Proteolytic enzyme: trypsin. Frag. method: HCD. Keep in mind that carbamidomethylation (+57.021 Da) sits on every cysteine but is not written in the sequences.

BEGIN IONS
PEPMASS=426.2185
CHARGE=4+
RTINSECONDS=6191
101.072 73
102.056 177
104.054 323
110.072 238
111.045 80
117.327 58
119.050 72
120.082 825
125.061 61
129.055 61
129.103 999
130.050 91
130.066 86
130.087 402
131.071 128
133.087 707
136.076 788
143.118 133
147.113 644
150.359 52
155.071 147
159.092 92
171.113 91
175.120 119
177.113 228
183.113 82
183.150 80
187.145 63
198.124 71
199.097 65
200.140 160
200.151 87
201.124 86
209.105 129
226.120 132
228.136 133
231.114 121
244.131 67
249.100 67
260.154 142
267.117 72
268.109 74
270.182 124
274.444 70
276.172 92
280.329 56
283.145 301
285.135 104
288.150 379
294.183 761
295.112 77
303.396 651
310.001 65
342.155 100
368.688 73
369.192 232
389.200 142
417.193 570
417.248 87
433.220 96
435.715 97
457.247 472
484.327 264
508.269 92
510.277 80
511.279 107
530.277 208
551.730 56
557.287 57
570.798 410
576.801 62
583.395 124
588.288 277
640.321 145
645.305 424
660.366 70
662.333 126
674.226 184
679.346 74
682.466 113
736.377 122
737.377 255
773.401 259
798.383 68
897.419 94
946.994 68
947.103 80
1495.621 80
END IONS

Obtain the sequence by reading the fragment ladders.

Since the precursor at m/z 426.2185 has charge 4+, its neutral mass is 1700.845 Da.

The y ladder begins at 19.018 (water plus a proton) and is read from the C-terminus:
y1 147.113: +128.095 = K
y2 294.183: +147.070 = F
y3 457.247: +163.064 = Y
y4 588.288: +131.041 = M
Intact peptide (MH+) less the final y ion: 1113.56 = residues not identified by this step

b ions: N-terminus first, starting mass one proton (1.007):
b2 288.150: +287.143 = a gap that fits M + R, or T + W (order open)
b3 417.193: +129.043 = E
b4 530.277: +113.084 = L/I
b5 645.305: +115.028 = D
b6 773.401: +128.096 = K

b 773.401 plus y 588.288 differs from the neutral mass plus two protons by 341.17 = residues not identified by this step

Together the steps give (287.143 Da)ELDK(341.17 Da)MYFK, with each open stretch written as its mass. Leu and Ile weigh the same, so both are written L.

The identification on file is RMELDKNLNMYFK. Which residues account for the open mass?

RM weighs 287.142, for the gap of 287.143.
NLN weighs 341.170, for the gap of 341.17.
The peptide's calculated mass is 1700.838 Da.

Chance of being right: 99%
Fragment assignments: 147.113 y1, 294.183 y2, 457.247 y3, 588.288 y4, 288.150 b2, 417.193 b3, 530.277 b4, 645.305 b5, 773.401 b6, 129.103 y1-H2O, 130.087 y1-NH3, 276.172 y2-H2O, 798.383 y6-NH3, 435.715 b7-NH3^2, 260.154 a2, 389.200 a3, 200.140 int. NL-CO, 228.136 int. NL, 244.131 int. DK, 267.117 int. MY-CO, 295.112 int. MY, 102.056 imm. E, 104.054 imm. M, 120.082 imm. F, 136.076 imm. Y